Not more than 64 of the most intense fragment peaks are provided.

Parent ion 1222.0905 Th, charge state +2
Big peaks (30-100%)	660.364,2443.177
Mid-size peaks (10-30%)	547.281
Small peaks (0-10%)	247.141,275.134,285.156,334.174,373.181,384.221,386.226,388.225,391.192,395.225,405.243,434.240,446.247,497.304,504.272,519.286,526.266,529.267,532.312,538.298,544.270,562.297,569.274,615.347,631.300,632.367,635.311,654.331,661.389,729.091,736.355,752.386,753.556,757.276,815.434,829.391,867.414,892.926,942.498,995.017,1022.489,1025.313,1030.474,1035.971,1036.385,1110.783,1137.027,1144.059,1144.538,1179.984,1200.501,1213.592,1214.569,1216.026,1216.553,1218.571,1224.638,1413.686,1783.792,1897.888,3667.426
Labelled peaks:
2443.177 → prec
660.364 → b6
547.281 → b5
1783.792 → y15
632.367 → a6
1213.592 → prec-NH3^2
384.221 → b4
867.414 → y7
752.386 → y6
1216.553 → y9
519.286 → a5
1144.059 → y19^2
942.498 → b9
391.192 → internal-QVY
635.311 → y5-H2O
1413.686 → b13
285.156 → b3
529.267 → b5-H2O
1030.474 → y8
Sequence: GVQVYLPGQGEVWYDVQSYQK
Confidence: 99%
Formula: C113H163N27O34; Calculated mass: 2442.1856 Da; Precursor error: -7.8 ppm; Explained intensity: 71%; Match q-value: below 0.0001; Protein match: Neutral alpha-glucosidase AB (GANAB, F1N6Y1); Protein positions: 786-806; Residues whose order the peaks leave open: G1-V2, P7-Q9, G10-V12, V16-K21

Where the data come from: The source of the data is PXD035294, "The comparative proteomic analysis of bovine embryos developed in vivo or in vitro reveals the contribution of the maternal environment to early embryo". Species of origin: Bos taurus. Sample details: material: pool of 4 embryos; time: 4-6 cell stage. Cleaved with trypsin. The instrument in this experiment was timsTOF.